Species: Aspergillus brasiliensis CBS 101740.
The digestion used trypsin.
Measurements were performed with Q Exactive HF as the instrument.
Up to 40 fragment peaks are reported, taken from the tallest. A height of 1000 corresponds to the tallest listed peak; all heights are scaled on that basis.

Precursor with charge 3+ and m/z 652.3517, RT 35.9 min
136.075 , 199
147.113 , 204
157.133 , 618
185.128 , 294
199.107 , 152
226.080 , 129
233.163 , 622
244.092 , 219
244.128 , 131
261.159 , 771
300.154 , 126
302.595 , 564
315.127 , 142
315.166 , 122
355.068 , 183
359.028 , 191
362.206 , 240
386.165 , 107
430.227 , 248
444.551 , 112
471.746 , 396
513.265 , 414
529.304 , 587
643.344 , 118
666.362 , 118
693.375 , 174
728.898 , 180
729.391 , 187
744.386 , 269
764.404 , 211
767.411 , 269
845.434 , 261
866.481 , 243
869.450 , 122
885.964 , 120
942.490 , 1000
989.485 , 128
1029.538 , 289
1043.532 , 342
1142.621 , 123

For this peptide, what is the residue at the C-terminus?
Lysine, K.

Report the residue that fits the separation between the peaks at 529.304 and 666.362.
The residue mass of histidine (H) is 137.059, which matches the gap of 137.058.

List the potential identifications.
LADQAATAALYVTHPERK - firm

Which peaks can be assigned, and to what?
- immonium Y, 136.075
- y1, 147.113
- a2, 157.133
- b2, 185.128
- int AAT, 244.128
- b3, 300.154
- int ADQ, 315.127
- int AATA, 315.166
- int ADQA, 386.165
- y4, 529.304
- y5, 666.362
- y12(2+), 693.375
- y13(2+), 728.898
- y14(2+), 764.404
- y6, 767.411
- y7, 866.481
- y16(2+), 885.964
- y8, 1029.538
- y9, 1142.621

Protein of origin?
Eisosome protein 1 (ASPBRDRAFT_45014, A0A1L9UGF9), residues 24 to 41.